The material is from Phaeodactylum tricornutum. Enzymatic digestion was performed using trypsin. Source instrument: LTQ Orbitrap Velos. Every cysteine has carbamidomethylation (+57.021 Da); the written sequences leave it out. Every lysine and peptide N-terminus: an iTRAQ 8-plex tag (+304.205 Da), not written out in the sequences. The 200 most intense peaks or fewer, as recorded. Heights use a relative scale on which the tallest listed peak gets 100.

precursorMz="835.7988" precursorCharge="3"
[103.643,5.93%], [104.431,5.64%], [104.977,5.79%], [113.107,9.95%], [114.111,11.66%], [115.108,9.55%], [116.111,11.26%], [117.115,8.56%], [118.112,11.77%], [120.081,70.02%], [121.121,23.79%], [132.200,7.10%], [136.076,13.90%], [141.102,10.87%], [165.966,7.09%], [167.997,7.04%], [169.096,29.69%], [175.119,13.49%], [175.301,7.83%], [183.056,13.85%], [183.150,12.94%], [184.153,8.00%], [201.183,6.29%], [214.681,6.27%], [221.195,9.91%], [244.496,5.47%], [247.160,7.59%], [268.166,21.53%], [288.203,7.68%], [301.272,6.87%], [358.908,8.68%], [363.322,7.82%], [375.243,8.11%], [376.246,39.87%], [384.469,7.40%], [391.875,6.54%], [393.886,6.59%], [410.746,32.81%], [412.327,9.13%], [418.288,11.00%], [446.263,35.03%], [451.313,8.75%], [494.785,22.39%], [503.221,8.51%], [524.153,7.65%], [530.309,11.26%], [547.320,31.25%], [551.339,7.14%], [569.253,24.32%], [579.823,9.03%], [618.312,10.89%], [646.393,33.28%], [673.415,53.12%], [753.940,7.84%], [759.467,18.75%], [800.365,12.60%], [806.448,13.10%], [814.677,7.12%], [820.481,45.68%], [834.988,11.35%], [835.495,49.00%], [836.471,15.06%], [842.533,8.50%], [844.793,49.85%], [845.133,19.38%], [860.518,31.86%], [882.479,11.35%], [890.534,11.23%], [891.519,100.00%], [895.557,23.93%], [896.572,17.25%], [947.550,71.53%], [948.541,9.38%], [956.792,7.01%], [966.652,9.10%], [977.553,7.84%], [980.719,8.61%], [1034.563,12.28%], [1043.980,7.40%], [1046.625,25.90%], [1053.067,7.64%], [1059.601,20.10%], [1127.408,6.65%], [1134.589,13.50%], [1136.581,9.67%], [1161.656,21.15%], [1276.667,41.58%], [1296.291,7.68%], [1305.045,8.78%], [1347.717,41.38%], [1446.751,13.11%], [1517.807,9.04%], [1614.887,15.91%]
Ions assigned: 175.119 is y1 +R, 288.203 is y2 +L, 547.320 is y5 +STA, 646.393 is y6 +V, 759.467 is y7 +L, 860.518 is y8 +T, 947.550 is y9 +S, 1046.625 is y10 +V, 1161.656 is y11 +D, 1276.667 is y12 +D, 1347.717 is y13 +A, 1446.751 is y14 +V, 1517.807 is y15 +A, 1614.887 is y16 +P, 376.246 is b1 +A, 673.415 is b4 +PTV, 820.481 is b5 +F, 891.519 is b6 +A, 1059.601 is b8 +PA, 141.102 is internal AP-CO, 169.096 is internal AP, 268.166 is internal PAV, 569.253 is internal PAVADD, 113.107 is reporter, 114.111 is reporter, 115.108 is reporter, 116.111 is reporter, 117.115 is reporter, 118.112 is reporter, 121.121 is reporter
First choice: APTVFAPAVADDVSTLVSTALR, 0.99
Modifications: only the fixed ones; Chemical formula: C105[13C]7H185N28[15N]O35; Monoisotopic mass: 2504.3793 Da; Precursor mass error: -1.9 ppm; Intensity explained: 50%; Bond coverage: 17 of 21; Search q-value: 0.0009; Stretches of unproven order: P2-V4, S18-A20